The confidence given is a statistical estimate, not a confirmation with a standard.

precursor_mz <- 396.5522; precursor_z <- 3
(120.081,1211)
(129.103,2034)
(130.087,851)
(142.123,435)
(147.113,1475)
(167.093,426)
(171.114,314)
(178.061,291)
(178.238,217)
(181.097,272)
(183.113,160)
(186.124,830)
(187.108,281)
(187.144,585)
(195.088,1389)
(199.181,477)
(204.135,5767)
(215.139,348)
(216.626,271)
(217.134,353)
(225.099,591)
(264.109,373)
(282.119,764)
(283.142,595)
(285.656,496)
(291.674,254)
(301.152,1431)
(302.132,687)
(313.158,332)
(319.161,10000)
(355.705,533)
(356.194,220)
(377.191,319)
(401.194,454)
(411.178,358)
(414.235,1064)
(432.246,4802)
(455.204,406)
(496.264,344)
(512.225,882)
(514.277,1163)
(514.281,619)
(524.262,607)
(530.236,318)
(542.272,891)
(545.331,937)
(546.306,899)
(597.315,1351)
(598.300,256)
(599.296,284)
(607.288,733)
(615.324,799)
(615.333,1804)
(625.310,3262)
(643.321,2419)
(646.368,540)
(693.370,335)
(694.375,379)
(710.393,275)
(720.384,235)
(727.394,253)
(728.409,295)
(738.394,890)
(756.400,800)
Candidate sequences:
* LGHSFTLLN[+0.9840]GK | 99%
Modified residues: deamidation on N9; Formula: C54H86N14O16; Calculated monoisotopic mass: 1186.6346 Da; Error: +0.1 ppm; Measured neutral mass: 1186.635 Da; Order not shown by the fragments: L1-G2, H3-F5
Annotated peaks: 319.161 = y3, 204.135 = y2, 432.246 = y4, 625.310 = b6-18, 643.321 = b6, 129.103 = y1-18, 147.113 = y1, 301.152 = y3-18, 195.088 = int GH, 120.081 = F immonium, 514.277 = a5, 414.235 = y4-18, 545.331 = y5, 542.272 = b5, 738.394 = b7-18, 130.087 = y1-17, 186.124 = y2-18, 756.400 = b7, 615.324 = a6, 282.119 = int GHS, 302.132 = y3-17, 524.262 = b5-18, 225.099 = int HS, 187.144 = int TL-28, 167.093 = int GH-28, 264.109 = int GHS-18, 215.139 = int TL, 313.158 = b6-18(2+), 377.191 = b4-18, 171.114 = b2, 728.409 = a7, 187.108 = y2-17, 216.626 = y4(2+)

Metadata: Organisms in this study: Spodoptera frugiperda and Trichoplusia ni. The sample: strain: High Five; material: cells; extract: tryptic peptides, high pH reversed-phase prefractionated; method: MaxQuant Andromeda peak list, HCD FTMS. Digest: trypsin. The peak lists were processed by MaxQuant, which moves fragments of known charge to their 1+ m/z.